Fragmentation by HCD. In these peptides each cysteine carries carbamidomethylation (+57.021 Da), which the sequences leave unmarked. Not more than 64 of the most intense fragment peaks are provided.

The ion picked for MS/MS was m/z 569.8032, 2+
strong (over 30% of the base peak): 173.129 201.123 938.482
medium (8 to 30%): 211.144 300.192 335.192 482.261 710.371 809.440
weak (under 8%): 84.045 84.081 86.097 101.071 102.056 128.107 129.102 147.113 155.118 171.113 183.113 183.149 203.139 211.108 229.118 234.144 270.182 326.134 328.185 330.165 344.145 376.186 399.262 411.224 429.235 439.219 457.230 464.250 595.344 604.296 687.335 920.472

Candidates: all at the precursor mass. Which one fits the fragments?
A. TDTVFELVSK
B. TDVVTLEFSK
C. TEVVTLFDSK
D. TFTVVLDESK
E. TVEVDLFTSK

Select E (TVEVDLFTSK). Count the b and y ions that match: 2 for A, 2 for B, 6 for C, 2 for D and 11 for E.

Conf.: 99%
Fragment assignments:
E-H2O immonium: 84.045
K-NH3 immonium: 84.081
L/I immonium: 86.097
E immonium: 102.056
y1-H2O: 129.102
y1: 147.113
a2: 173.129
b2-H2O: 183.113
b2: 201.123
internal-VE-H2O: 211.108
internal-VE: 229.118
y2: 234.144
internal-EVD-H2O: 326.134
internal-VEV: 328.185
b3: 330.165
y3: 335.192
internal-EVD: 344.145
internal-DLF: 376.186
b4-H2O: 411.224
b4: 429.235
internal-EVDL: 457.230
y4-H2O: 464.250
y4: 482.261
y5: 595.344
y6: 710.371
y7: 809.440
y8-H2O: 920.472
y8: 938.482